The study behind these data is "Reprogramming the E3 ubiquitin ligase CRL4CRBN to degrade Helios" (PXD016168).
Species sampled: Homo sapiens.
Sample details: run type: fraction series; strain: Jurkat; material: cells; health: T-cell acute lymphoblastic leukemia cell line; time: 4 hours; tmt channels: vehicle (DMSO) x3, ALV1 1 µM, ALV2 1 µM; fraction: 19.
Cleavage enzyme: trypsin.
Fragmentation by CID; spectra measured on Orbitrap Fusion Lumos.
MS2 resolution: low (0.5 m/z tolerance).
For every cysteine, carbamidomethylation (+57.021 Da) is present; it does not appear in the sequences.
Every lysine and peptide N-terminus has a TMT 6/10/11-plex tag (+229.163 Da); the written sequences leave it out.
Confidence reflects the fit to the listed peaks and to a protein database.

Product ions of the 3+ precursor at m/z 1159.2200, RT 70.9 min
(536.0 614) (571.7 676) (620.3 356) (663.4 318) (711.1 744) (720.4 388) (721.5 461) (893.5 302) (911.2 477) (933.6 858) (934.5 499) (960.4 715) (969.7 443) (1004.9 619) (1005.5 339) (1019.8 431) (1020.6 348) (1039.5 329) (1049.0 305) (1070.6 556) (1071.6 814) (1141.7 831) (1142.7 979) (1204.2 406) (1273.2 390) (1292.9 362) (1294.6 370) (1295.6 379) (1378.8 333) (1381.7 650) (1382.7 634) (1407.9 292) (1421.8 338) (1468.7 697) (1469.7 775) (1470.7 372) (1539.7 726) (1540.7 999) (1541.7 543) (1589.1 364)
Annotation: {"y6": 663.4, "y8": 893.5, "y12": 1294.6, "y13": 1381.7, "y14": 1468.7, "y15": 1539.7, "y20^2+": 1019.8, "b5": 721.5, "b7": 933.6, "b8": 1070.6, "b8^2+": 536.0, "b9": 1141.7, "b18^2+": 1004.9, "b7 iso1": 934.5, "y12 iso1": 1295.6, "y13 iso1": 1382.7, "y14 iso1": 1469.7}
Top candidate: AAFTTPDHAPLSPQSSVASSGSEQTEEQGSSR
Confidence: highly likely
Mods: only the fixed ones
Precursor mass error: +1.3 ppm
Cleavages seen: 11 of 31
Protein match: Protein Smaug homolog 2 (SAMD4B, Q5PRF9)
Organism: Homo sapiens
Order not fixed by the main ion series: A1-T5, P6-D7, P10-S12, P13-V17, G21-Q24, T25-E26, E27-R32